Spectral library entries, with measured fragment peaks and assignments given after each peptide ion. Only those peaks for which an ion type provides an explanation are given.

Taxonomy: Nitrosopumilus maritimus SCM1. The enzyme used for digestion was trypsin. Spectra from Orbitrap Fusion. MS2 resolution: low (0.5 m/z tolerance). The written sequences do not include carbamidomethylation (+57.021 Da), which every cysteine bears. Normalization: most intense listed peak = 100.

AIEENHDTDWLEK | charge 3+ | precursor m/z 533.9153
129.15	26	y1-H2O
147.11	23	y1
157.12	100	a2
159.10	13	Imm-W
185.15	21	b2
258.14	17	y2-H2O
276.20	18	y2
389.30	11	y3
522.36	10	y8^2
575.37	16	y4
579.34	12	y9^2
634.85	7	y10-H2O^2
643.85	8	y10^2
690.40	14	y5
699.33	44	y11-H2O^2
708.39	69	y11^2
764.94	9	y12^2
791.44	8	y6
906.49	12	y7
1140.52	10	y9-NH3
Confidence in the match: 99%

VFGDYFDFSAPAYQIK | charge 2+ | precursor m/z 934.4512
219.21	53	a2
247.18	29	b2
260.23	15	y2
304.23	10	b3
370.29	8	y3-H2O
371.25	12	y3-NH3
388.24	10	y3
419.18	24	b4
420.29	6	b4 iso1
551.35	20	y4
552.34	8	y4 iso1
554.31	19	a5
582.28	11	b5
719.49	100	y6
720.50	48	y6 iso1
790.53	41	y7
791.58	17	y7 iso1
844.37	11	b7
877.52	55	y8
878.54	32	y8 iso1
1024.62	40	y9
1025.61	28	y9 iso1
1139.69	59	y10
1140.64	50	y10 iso1
1286.74	50	y11
1287.68	50	y11 iso1
1449.78	13	y12
1564.77	6	y13
1565.65	7	y13 iso1
1621.77	15	y14
Confidence in the match: 99%